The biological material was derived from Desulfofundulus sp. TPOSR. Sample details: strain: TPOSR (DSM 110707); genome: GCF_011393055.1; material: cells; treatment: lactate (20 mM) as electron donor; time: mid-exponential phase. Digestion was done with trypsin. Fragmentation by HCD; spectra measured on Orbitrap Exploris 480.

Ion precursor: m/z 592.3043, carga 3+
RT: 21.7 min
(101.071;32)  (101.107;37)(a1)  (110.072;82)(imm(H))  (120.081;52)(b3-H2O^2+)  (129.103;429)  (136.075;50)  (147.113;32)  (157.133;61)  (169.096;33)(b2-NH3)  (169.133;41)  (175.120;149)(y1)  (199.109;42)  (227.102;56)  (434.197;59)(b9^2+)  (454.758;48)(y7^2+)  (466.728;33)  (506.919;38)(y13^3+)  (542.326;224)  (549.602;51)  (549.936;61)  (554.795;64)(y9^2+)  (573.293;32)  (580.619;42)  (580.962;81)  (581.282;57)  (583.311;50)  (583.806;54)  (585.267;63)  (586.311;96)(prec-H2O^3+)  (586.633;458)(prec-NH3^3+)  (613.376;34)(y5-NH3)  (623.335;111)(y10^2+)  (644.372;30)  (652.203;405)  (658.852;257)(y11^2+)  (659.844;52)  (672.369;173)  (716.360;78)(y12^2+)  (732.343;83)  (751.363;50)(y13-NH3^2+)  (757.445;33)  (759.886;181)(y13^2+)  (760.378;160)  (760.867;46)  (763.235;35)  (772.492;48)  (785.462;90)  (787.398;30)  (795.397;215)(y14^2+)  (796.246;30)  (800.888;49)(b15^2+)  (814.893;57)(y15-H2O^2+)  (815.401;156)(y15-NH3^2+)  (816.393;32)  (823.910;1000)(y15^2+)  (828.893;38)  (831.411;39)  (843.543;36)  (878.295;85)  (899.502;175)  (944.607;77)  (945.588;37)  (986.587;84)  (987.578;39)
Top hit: KGASDAHAEFMSLVRR
ID confidence: 90%
Mods: none | Theoretical neutral mass: 1773.8944 Da | Cleavages seen: 9 of 15 | From protein: M18 family aminopeptidase (SAMN02745219_00808, A0A1M6D3I5) | Measured neutral mass: 1773.891 Da | Stretches of unproven order: A8-E9, F10-R15